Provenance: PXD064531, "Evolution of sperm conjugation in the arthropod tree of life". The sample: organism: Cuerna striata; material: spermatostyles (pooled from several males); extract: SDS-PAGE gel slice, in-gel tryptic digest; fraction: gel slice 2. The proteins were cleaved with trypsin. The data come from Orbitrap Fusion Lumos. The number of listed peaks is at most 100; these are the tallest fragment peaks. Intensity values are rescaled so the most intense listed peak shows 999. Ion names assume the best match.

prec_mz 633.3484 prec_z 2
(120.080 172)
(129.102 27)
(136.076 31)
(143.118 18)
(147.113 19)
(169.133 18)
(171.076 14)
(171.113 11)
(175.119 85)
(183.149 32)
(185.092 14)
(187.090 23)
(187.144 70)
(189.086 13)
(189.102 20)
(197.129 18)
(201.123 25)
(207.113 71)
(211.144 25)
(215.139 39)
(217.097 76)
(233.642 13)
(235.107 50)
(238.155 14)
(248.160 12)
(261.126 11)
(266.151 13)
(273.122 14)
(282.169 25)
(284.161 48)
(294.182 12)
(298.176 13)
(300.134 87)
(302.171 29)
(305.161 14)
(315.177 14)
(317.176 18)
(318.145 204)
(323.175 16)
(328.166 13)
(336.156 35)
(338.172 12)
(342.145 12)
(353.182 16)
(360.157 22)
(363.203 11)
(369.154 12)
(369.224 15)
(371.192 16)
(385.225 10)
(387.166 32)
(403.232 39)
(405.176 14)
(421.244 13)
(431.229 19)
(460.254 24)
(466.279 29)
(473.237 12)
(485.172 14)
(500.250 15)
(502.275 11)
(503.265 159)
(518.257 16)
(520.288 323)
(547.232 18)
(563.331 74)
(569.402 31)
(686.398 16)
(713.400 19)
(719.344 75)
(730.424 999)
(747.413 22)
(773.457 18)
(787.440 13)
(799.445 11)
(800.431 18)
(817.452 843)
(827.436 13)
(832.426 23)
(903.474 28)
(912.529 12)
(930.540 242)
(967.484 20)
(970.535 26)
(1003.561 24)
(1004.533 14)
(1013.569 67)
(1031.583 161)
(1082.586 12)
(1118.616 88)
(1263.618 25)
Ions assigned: y1 175.12, y4 520.29, y6 730.42, y7 817.45, y8 930.54, y9 1031.58, y10 1118.62, b2 235.11, b3 336.16, y2-NH3 305.16, y4-H2O 502.28, y4-NH3 503.27, y6-NH3 713.40, y7-H2O 799.45, y7-NH3 800.43, y8-H2O 912.53, y9-H2O 1013.57, b2-H2O 217.10, b3-H2O 318.15, b4-H2O 431.23, b5-H2O 518.26, a2 207.11, int(ST-H2O) 171.08, int(PI-CO) 183.15, int(SP) 185.09, int(TL-CO) 187.14, int(ST) 189.09, int(TL-H2O) 197.13, int(LS) 201.12, int(PI) 211.14, int(TL) 215.14, int(STL-H2O) 284.16, int(LSP) 298.18, int(STL) 302.17, F immonium 120.08
Candidates:
  FSTLSPIPTFR (secure, 99%)
PTMs: none
Theoretical neutral mass: 1264.6816 Da
Mass error: +0.5 ppm
Intensity explained: 77%
Cleavages seen: 7 of 10
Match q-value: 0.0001